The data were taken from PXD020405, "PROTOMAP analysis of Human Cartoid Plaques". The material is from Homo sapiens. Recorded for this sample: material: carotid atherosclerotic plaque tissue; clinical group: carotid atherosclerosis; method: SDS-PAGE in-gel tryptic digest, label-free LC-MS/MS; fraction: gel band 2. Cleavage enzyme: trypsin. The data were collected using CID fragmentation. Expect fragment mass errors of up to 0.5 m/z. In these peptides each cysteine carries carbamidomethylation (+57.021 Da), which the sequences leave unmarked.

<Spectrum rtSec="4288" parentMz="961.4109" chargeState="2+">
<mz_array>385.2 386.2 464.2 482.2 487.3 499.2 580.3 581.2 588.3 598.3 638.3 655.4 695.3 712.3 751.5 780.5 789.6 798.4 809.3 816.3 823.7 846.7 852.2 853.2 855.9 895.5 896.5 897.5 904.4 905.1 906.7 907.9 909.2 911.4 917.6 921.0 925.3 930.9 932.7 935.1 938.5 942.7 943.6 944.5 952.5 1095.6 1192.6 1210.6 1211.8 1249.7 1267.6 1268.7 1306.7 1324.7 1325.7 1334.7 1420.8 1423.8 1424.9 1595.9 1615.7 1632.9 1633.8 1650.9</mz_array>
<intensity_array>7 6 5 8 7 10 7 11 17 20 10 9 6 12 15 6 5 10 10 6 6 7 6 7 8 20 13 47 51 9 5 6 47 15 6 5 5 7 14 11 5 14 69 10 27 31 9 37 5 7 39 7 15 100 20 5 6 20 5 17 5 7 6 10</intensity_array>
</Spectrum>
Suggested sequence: NPDGDVGGPW(+15.99)CYTTNPR
Certainty: possible
Other candidates: NPDGDVGGP(+15.99)WCYTTNPR, unlikely
Matched peaks, taking the likeliest candidate:
  482.2 b5-NH3
  487.3 y4
  499.2 b5
  580.3 b6-H2O
  581.2 b6-NH3
  588.3 y5
  598.3 b6
  638.3 b7-NH3
  655.4 b7
  695.3 b8-NH3
  712.3 b8
  751.5 y6
  789.6 y14-H2O^2+
  798.4 y14^2+
  809.3 b9
  855.9 y15^2+
  895.5 y16-H2O^2+
  904.4 y16^2+
  911.4 y7
  952.5 precursor-H2O^2+
  1192.6 y9-H2O
  1210.6 y9
  1211.8 y9 M+1
  1249.7 y10-H2O
  1267.6 y10
  1268.7 y10 M+1
  1306.7 y11-H2O or a12
  1324.7 y11
  1325.7 y11 M+1
  1334.7 b12
  1423.8 y12
  1424.9 y12 M+1
  1595.9 y14
  1632.9 b15-H2O
  1650.9 b15